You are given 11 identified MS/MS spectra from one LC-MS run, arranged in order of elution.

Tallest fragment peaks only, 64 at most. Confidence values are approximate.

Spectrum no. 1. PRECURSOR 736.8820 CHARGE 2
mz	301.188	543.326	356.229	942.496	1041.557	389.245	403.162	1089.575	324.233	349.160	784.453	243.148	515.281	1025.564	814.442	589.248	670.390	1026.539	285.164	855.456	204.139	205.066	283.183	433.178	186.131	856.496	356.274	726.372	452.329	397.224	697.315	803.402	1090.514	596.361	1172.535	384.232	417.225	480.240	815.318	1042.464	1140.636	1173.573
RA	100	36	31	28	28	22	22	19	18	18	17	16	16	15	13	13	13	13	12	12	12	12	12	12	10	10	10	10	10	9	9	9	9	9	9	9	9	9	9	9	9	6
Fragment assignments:
186.13 y2-H2O
204.14 y2
283.18 y3-H2O
285.16 b4
301.19 y3
384.23 b5
670.39 y7
784.45 y8
803.40 b9
855.46 y9
1025.56 y11-CH4SO
1042.46 b12-NH3
1089.58 y11
1172.54 b13
Assignment: LGGGVSM(ox)ANAANIPGK [fairly confident, 90%]
Modifications: oxidation on M7 | Theoretical neutral mass: 1471.7453 Da | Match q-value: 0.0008

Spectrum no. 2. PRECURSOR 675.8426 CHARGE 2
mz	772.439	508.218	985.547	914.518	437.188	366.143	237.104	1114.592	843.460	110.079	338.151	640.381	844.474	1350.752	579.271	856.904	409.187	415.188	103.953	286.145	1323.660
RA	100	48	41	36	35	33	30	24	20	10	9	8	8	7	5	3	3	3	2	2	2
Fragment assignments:
237.10 b2
338.15 a3
366.14 b3
409.19 a4
437.19 b4
508.22 b5
579.27 b6
772.44 y8
843.46 y9
844.47 y9 iso1
914.52 y10
985.55 y11
1114.59 y12
Assignment: (ac)-GHEAAAPGSSVLGR [fairly confident, 90%]
Modifications: acetylation on the N-terminus | Theoretical neutral mass: 1349.6688 Da | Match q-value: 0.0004

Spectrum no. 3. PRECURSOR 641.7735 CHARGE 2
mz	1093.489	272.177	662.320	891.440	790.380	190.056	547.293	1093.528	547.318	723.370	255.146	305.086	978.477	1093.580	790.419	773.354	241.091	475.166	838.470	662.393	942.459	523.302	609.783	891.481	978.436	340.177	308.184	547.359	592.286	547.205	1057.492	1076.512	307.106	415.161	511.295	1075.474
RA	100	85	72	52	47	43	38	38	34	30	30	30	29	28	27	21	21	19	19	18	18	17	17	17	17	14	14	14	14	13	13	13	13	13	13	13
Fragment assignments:
190.06 b1
255.15 y2-NH3
272.18 y2
305.09 b2
475.17 b4-H2O
547.29 y4
609.78 p-CH4SO++
662.32 y5
773.35 y6-NH3
790.38 y6
891.44 y7
978.48 y8
1075.47 y9-H2O
1076.51 y9-NH3
1093.49 y9
Assignment: (ac)-M(ox)DSTQDFQPR [confident, 99%]
Modifications: acetylation on the N-terminus and oxidation on M1 | Theoretical neutral mass: 1281.5296 Da | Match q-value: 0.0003

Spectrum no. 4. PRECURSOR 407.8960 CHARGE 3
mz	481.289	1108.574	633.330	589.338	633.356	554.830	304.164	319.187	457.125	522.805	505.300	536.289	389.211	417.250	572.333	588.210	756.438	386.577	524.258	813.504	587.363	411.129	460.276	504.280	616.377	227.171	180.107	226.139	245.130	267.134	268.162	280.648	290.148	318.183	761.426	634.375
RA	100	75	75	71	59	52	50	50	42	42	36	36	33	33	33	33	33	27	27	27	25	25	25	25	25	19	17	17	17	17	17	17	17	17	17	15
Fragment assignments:
290.15 y2
389.21 y3
417.25 b7++
481.29 y8++
536.29 y4
572.33 b5-NH3
589.34 b5
633.33 y5
761.43 y6
1108.57 y9
Assignment: IM(ox)SIKPFVDR [confident, 99%]
Modifications: oxidation on M2 | Theoretical neutral mass: 1220.6587 Da | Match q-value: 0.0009

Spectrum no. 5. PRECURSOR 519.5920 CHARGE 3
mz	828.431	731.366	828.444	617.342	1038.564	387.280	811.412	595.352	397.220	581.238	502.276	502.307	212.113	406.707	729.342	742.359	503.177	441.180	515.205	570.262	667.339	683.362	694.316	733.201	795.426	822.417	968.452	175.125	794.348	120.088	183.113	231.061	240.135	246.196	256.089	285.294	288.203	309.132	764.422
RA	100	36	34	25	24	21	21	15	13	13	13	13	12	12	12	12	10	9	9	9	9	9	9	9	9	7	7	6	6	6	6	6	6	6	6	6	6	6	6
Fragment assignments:
175.13 y1
231.06 internal DD
288.20 y2
387.28 y3
502.31 y4
617.34 y5
729.34 b7
731.37 y6
811.41 y7-NH3
828.43 y7
968.45 y9-H2O
Assignment: LLNDDGTPNDDVIR [confident, 99%]
Modifications: none | Theoretical neutral mass: 1555.7478 Da | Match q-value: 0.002

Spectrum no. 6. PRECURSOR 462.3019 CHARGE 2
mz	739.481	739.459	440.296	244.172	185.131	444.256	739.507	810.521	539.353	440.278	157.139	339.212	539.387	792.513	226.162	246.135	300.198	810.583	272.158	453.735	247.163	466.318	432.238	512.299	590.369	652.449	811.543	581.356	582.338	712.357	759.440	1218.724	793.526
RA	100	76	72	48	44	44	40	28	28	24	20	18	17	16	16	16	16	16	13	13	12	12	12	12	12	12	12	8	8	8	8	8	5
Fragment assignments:
157.14 a2
185.13 b2
226.16 y2-H2O
244.17 y2
272.16 b3
300.20 internal SLV
440.28 y4
466.32 b5-H2O
539.35 y5
581.36 b6
652.45 y6
739.48 y7
792.51 y8-H2O
793.53 y8-H2O iso1
810.52 y8
Assignment: LASLVPVPK [confident, 99%]
Modifications: none | Theoretical neutral mass: 922.5852 Da | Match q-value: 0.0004

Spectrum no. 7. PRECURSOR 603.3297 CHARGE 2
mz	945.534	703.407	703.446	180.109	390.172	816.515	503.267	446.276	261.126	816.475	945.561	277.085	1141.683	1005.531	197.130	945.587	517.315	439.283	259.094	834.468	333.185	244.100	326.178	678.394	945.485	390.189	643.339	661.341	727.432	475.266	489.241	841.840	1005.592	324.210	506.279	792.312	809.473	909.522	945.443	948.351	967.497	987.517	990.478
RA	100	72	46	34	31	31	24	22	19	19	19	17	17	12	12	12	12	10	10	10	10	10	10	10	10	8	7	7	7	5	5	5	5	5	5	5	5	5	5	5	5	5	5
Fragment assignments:
197.13 b2-CH4SO
261.13 b2
277.09 internal M(ox)E
333.19 y3
390.17 b3
446.28 y4
489.24 internal M(ox)EIV
503.27 b4
517.32 y5
703.41 y7
809.47 b8-CH4SO
816.48 y8
945.53 y9
Assignment: LM(ox)EIVSAIASR [fairly confident, 90%]
Modifications: oxidation on M2 | Theoretical neutral mass: 1204.6486 Da | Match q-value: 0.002

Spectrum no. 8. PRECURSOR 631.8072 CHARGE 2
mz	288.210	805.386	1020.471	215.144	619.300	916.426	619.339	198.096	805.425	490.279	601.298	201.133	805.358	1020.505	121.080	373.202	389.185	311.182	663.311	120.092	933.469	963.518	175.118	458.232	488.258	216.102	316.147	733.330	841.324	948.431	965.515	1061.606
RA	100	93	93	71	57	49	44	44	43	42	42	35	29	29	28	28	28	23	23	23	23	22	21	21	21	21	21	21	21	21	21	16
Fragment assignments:
175.12 y1
215.14 a2
216.10 internal SQ
288.21 y2
458.23 b4
490.28 y4
601.30 y5-H2O
619.30 y5
805.39 y6
916.43 y7-NH3
933.47 y7
1020.47 y8
Assignment: ELSQWESDLR [confident, 99%]
Modifications: none | Theoretical neutral mass: 1261.5939 Da | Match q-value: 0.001

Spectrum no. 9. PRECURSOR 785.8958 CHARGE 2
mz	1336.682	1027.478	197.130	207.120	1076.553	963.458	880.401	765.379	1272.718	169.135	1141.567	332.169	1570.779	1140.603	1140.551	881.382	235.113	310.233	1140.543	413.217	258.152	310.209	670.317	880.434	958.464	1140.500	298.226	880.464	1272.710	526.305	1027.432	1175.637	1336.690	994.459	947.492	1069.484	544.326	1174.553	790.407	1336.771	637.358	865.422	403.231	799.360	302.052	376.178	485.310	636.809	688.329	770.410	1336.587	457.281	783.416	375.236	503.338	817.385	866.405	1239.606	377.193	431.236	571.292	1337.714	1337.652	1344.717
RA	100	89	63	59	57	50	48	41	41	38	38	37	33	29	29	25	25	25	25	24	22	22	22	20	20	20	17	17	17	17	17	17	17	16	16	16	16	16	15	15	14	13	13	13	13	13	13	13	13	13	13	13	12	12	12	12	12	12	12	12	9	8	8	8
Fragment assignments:
207.12 a2
235.11 b2
258.15 y2-H2O
332.17 b3
375.24 y3
403.23 a4
413.22 b4-H2O
431.24 b4
457.28 internal FPVL
485.31 y4-H2O
503.34 y4
526.31 b5-H2O
544.33 b5
765.38 y6
880.40 y7
1027.48 y8
1140.55 y9
1141.57 y9 iso1
1175.64 y10-CH4SO
1239.61 y10
1272.71 y11-CH4SO
1336.68 y11
1570.78 p
Assignment: SFPVLFDM(ox)DKVEK [confident, 99%]
Modifications: oxidation on M8 | Theoretical neutral mass: 1569.7749 Da | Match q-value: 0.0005

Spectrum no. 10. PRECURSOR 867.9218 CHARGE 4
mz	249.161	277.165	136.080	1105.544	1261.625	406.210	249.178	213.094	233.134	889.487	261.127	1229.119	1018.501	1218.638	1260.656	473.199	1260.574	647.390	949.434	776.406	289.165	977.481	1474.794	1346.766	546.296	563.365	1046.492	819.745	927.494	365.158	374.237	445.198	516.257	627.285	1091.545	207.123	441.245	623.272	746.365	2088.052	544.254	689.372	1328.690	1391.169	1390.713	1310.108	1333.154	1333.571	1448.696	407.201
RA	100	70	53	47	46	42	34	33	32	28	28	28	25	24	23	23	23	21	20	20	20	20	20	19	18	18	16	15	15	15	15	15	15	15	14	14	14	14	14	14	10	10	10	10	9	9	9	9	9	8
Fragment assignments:
136.08 immonium Y
213.09 internal PD
233.13 internal PY-CO
249.16 a2
261.13 internal PY
277.17 b2
406.21 b3
544.25 y9-H2O++
546.30 y4
776.41 y6
889.49 y7
927.49 y24+++
949.43 b8
1018.50 y8
1046.49 b9
1105.54 y9
1218.64 y10
1260.66 y22++
1328.69 y11-H2O
1333.15 y23-H2O++
1346.77 y11
1390.71 y24++
1474.79 y12
Assignment: LYEAPDPYPALASM(ox)TDQDQKLSELETENRK [fairly confident, 90%]
Modifications: oxidation on M14 | Theoretical neutral mass: 3467.6402 Da | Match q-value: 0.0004

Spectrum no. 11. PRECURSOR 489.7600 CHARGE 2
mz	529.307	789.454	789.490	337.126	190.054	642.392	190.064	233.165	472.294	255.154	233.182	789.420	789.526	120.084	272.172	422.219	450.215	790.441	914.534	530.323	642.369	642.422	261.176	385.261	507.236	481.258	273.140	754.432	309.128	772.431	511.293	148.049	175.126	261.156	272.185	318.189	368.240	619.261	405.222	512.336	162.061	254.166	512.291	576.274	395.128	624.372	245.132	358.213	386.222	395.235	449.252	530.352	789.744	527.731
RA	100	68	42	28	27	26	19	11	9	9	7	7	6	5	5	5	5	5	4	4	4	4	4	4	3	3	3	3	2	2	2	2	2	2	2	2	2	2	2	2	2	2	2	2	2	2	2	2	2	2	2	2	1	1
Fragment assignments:
120.08 immonium F
162.06 a1
175.13 y1
190.05 b1
254.17 y2-H2O
255.15 y2-NH3
272.17 y2
309.13 a2
318.19 internal FLG
337.13 b2
368.24 y3-NH3
385.26 y3
386.22 y7-H2O++
395.24 y7++
405.22 internal FLGS
422.22 a3
450.22 b3
472.29 y4
481.26 p-NH3++
507.24 b4
511.29 y5-H2O
512.29 y5-NH3
529.31 y5
576.27 b5-H2O
624.37 y6-H2O
642.39 y6
772.43 y7-NH3
789.45 y7
Assignment: (ac)-M(ox)FLGSLPR [confident, 99%]
Modifications: acetylation on the N-terminus and oxidation on M1 | Theoretical neutral mass: 977.5004 Da | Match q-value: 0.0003

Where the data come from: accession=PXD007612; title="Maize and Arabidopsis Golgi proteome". The study covers Arabidopsis thaliana and Zea mays. Digest: trypsin. Mass spectrometer: TripleTOF 5600.